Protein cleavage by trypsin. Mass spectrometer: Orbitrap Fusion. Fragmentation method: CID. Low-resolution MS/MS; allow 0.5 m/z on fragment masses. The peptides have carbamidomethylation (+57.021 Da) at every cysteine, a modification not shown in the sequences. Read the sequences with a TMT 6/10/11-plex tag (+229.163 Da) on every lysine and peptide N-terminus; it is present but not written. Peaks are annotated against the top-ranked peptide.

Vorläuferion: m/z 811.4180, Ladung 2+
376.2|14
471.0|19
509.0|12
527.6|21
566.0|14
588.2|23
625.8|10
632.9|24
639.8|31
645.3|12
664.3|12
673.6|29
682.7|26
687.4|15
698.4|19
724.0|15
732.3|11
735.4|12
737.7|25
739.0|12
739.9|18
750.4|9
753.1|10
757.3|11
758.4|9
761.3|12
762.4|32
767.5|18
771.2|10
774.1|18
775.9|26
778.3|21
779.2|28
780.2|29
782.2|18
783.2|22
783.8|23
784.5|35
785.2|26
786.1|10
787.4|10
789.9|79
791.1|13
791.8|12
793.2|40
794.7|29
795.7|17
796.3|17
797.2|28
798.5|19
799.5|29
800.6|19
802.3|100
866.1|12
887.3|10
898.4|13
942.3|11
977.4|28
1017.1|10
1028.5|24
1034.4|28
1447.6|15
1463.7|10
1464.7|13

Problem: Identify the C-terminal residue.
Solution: R (arginine).

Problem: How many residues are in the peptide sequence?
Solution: It contains 11 residues.

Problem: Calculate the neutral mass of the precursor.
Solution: 1620.821 Da, from (m/z − 1.00728) × 2.

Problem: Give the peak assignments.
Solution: 588.2 [b3], 645.3 [y5], 735.4 [b4], 757.3 [y6-NH3], 802.3 [precursor-H2O++], 887.3 [y7], 977.4 [b6], 1034.4 [y8], 1447.6 [b10]

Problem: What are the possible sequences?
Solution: ENDFIEIELDR - very high, 99%

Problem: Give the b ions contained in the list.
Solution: b3, b4, b6 and b10.

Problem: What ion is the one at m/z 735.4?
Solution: m/z 735.4 corresponds to b4, i.e. the first 4 residues (ENDF), charge 1+.

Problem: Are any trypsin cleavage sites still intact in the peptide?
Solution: No missed cleavages.